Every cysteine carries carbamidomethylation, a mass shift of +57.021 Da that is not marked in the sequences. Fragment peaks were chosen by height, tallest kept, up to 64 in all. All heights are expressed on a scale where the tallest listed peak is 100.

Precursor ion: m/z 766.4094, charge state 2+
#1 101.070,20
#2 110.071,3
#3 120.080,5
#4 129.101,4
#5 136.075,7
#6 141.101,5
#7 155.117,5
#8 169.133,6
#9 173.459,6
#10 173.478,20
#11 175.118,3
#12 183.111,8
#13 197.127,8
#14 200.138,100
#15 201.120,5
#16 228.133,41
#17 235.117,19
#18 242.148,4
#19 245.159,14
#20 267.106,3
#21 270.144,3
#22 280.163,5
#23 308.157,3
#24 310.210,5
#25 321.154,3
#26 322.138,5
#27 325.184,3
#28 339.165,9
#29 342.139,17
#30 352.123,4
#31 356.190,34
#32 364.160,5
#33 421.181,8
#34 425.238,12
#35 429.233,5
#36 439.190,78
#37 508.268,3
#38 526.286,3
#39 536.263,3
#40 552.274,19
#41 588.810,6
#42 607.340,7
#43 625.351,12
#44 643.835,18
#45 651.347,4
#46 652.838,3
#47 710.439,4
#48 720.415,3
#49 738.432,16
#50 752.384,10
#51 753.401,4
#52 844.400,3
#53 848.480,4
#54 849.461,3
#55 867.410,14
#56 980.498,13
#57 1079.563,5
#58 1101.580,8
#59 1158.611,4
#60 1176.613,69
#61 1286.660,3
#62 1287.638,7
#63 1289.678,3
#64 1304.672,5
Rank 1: NIQPVLDTVLPHEG
Estimated confidence: 0.99
Molecular formula: C68H110N18O22 | Mass error: +0.0 ppm | Residues the ladder does not order: N1-I2, H12-G14
Fragment assignments: imm. Q 101.070, imm. H 110.071, PV-CO internal 169.133, TV-H2O internal 183.111, PV internal 197.127, a2+ 200.138, TV internal 201.120, b2+ 228.133, PH internal 235.117, IQ internal 242.148, HE internal 267.106, PVL internal 310.210, QPV internal 325.184, b3-NH3+ 339.165, y3+ 342.139, b3+ 356.190, PHE internal 364.160, y4-H2O+ 421.181, PVLD internal 425.238, VLDT internal 429.233, y4+ 439.190, PVLDT internal 526.286, y5+ 552.274, y11++ 588.810, PVLDTV internal 625.351, y12-H2O++ 643.835, y6+ 651.347, y12++ 652.838, y7+ 752.384, y8+ 867.410, y9+ 980.498, y10+ 1079.563, y11-H2O+ 1158.611, y11+ 1176.613, y12-H2O+ 1286.660, y12-NH3+ 1287.638, y12+ 1304.672

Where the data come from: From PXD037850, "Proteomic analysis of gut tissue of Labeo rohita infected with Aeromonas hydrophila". organism=Labeo rohita. Conditions of this sample: material: intestine tissue; treatment: vehicle (PBS injection); time: 48 hours post infection. Proteolysis: trypsin. Spectra were acquired by HCD fragmentation; the instrument was Orbitrap Fusion.